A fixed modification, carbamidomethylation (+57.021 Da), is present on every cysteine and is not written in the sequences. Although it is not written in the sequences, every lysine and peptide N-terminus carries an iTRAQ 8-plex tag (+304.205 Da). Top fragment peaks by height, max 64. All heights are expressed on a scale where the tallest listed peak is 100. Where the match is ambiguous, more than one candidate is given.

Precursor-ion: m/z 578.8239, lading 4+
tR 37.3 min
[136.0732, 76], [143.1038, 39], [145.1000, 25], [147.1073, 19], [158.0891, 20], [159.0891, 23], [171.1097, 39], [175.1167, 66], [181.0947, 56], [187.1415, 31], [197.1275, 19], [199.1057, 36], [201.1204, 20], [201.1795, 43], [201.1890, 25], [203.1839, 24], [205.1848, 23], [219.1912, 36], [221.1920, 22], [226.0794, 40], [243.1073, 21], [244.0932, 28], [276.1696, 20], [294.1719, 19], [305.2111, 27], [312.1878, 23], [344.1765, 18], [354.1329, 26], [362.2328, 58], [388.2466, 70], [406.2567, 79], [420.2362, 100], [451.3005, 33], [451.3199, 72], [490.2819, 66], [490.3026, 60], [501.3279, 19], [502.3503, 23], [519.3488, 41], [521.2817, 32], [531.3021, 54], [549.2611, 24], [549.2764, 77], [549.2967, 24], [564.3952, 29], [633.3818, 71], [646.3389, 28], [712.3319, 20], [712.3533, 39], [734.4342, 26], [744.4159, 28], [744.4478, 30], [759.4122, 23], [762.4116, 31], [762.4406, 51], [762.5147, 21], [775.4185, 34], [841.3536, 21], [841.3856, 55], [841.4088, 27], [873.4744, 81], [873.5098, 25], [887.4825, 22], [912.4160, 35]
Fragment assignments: 451.3199 y(1) +K, 564.3952 y(2) +I, 762.5147 y(4) +PT, 420.2362 b(1) +D, 549.2764 b(2) +E, 712.3533 b(3) +Y, 841.3856 b(4) +E, 912.4160 b(5) +A, 873.5098 y(13)-H2O 2+, 521.2817 a(2), 312.1878 internal PTI, 136.0732 Y immonium, 305.2111 intact tag
Peptide candidates:
  DEYEAPTIVLDPTIK [99%]
Modified residues: only the fixed ones
Elemental formula: C91[13C]14H170N22[15N]2O33
Backbone bonds with an ion: 8 of 14
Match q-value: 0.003

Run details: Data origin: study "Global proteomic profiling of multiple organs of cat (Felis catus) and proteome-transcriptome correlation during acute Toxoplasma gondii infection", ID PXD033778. This sample is of Felis catus origin. Sample details: time: 7 days post-infection. The proteins underwent trypsin digestion. For these measurements the instrument was TripleTOF 5600.